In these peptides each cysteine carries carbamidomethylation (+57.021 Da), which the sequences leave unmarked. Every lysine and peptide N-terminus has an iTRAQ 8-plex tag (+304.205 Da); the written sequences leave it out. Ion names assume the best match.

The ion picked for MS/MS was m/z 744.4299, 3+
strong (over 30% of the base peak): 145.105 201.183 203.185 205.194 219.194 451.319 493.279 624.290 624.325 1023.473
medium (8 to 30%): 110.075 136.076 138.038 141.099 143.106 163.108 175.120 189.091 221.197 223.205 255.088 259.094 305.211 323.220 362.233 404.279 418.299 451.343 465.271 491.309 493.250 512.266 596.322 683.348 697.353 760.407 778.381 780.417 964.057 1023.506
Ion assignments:
451.319 y(1)
362.233 b(1)
493.279 b(2)
624.325 b(3)
778.381 b(5)
465.271 a(2)
596.322 a(3)
305.211 cleaved tag
Proposed sequence: GMMPGIQDTLKK
P(correct): 0.90
Alternatives: none found
PTMs: only the fixed ones | Share of listed intensity explained: 23% | Backbone bonds with an ion: 5 of 11 | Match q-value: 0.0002 | Observed mass: 2230.268 Da | Order taken from the database: P4-G5, I6-K11

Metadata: The sample analysed here came from Arachis hypogaea. Sample conditions: run type: fraction series; material: shell; extract: high-pH reversed-phase peptide fraction; itraq channels: mixed treatment conditions. The digestion used trypsin. The mass spectrometer used for acquisition was TripleTOF 5600.